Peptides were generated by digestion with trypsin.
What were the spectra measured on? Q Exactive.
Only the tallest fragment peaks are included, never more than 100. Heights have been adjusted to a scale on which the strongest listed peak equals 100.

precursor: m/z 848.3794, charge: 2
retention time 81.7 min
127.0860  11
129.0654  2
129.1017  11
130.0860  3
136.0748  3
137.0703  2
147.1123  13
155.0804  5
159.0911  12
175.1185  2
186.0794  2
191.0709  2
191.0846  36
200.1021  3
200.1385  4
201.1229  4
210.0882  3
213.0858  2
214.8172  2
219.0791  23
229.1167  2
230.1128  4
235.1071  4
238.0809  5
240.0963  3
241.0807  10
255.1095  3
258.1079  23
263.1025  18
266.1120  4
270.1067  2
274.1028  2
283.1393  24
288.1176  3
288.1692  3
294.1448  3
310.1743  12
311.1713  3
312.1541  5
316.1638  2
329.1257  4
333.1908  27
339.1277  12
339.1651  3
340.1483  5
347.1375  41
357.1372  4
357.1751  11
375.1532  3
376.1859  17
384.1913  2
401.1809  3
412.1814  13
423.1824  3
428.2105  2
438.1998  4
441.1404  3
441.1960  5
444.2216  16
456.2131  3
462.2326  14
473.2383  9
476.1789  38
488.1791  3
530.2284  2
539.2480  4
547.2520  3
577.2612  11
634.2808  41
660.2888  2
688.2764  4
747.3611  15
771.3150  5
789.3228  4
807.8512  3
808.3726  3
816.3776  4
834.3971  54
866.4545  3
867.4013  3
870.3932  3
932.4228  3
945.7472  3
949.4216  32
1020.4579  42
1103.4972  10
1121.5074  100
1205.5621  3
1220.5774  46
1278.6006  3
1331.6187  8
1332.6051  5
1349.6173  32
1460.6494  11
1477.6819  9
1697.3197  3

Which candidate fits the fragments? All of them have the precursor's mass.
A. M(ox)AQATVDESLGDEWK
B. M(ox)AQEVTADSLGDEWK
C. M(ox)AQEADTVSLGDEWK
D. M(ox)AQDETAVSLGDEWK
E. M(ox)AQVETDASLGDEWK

B = M(ox)AQEVTADSLGDEWK. Matched b and y ion counts: 12 for A, 16 for B, 13 for C, 11 for D and 13 for E.

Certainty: 0.99
Ions assigned: y10 1121.51, y7 834.40, y11 1220.58, y9 1020.46, y5 634.28, b3 347.14, b4 476.18, a2 191.08, y12 1349.62, y8 949.42, y2 333.19, b3-64 283.14, int QE 258.11, b2 219.08, y3-18 444.22, y6 747.36, y3 462.23, y1 147.11, b4-64 412.18, immonium W 159.09, y4 577.26, int QEV 357.18, y13-17 1460.65, y1-18 129.10, y10-18 1103.50, y13 1477.68, y12-18 1331.62, b2-64 155.08, b3-18 329.13, precursor-64^2 816.38, int QE-28 230.11, int VT 201.12, int AQ 200.10, int GDEW 488.18, int QE-18 240.10, int QEV-18 339.17, y1-17 130.09, int TAD 288.12, int EV 229.12, int TAD-18 270.11, int AQEV 428.21, y2-17 316.16, int ADS 274.10